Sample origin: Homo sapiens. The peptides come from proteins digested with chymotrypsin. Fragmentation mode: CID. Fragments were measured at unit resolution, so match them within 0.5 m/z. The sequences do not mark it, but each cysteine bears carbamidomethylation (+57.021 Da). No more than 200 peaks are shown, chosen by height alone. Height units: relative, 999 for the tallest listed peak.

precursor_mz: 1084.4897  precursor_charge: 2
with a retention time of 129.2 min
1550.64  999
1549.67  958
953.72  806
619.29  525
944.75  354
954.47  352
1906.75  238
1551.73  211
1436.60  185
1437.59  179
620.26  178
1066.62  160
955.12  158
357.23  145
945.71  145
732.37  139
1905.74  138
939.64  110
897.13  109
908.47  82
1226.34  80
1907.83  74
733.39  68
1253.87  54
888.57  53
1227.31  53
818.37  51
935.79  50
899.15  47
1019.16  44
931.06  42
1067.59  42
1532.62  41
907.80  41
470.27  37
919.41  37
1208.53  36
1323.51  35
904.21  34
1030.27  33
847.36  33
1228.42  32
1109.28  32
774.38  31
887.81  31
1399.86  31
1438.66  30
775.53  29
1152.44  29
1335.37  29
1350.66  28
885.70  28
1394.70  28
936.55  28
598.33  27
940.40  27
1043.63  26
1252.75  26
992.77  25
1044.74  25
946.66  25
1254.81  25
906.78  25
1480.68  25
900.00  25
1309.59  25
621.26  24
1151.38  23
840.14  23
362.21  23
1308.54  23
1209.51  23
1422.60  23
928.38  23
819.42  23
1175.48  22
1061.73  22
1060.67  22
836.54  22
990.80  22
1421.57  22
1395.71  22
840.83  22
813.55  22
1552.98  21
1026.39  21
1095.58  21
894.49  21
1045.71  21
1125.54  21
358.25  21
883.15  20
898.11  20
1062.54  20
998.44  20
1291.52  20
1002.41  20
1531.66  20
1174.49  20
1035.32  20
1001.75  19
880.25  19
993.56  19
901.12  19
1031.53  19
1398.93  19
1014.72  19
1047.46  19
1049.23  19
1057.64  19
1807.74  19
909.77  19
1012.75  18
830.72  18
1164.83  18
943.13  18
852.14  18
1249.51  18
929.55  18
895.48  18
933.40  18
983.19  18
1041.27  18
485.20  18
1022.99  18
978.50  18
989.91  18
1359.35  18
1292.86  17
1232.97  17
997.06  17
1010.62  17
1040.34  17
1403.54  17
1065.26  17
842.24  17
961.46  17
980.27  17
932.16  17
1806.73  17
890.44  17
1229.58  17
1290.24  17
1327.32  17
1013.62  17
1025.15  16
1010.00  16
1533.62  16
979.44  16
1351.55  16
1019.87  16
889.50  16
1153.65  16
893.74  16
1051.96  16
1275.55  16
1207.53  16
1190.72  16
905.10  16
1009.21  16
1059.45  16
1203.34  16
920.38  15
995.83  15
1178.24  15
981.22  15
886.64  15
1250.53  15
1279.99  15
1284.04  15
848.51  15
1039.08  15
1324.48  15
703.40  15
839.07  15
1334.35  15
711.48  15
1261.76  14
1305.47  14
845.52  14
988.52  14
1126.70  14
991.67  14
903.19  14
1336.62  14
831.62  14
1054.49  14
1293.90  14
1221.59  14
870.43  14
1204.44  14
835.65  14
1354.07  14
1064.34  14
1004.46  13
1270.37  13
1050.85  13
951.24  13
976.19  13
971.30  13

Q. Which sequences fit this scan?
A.
* KLSQDMDTCEDILPCVPF | secure

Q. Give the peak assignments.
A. 362.21 [y3], 619.29 [y5], 620.26 [y5 iso1], 732.37 [y6], 733.39 [y6 iso1], 818.37 [b7], 819.42 [b7 iso1], 919.41 [b8], 920.38 [b8 iso1], 953.72 [b16 2+], 1208.53 [b10], 1209.51 [b10 iso1], 1323.51 [b11], 1324.48 [b11 iso1], 1350.66 [y11], 1351.55 [y11 iso1], 1436.60 [b12], 1437.59 [b12 iso1], 1532.62 [b13-NH3], 1533.62 [b13-NH3 iso1], 1549.67 [b13], 1550.64 [b13 iso1], 1905.74 [b16]

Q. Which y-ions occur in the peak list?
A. y3, y5, y6 and y11.

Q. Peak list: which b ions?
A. b7, b8, b10, b11, b12, b13 and b16.